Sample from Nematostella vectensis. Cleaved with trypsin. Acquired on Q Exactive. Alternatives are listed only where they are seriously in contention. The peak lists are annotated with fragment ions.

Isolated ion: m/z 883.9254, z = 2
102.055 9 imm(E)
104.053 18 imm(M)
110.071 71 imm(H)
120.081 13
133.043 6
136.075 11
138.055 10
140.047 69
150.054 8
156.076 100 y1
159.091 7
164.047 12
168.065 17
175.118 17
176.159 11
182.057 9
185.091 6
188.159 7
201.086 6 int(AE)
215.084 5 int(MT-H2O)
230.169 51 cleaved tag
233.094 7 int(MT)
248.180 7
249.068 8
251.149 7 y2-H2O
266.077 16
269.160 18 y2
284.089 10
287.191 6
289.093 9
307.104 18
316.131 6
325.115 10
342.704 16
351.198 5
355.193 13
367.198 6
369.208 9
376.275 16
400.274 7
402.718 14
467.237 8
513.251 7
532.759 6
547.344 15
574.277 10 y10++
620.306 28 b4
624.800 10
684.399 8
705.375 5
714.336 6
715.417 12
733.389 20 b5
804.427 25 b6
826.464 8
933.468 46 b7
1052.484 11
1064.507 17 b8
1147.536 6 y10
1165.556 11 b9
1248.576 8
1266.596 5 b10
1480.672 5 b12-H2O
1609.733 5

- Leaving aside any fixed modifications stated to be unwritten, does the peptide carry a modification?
  Yes. To report: a TMT 6/10/11-plex tag on the N-terminus.

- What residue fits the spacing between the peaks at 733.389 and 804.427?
  For a gap of 71.038, the match is alanine (A), with residue mass 71.037.

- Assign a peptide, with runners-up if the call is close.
  [TMT6plex]-STSDIAEMTTMTLH
How sure: 99%

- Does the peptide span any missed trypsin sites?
  There are none.

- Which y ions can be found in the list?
  y1, y2 and y10.

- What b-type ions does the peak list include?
  b4, b5, b6, b7, b8, b9 and b10.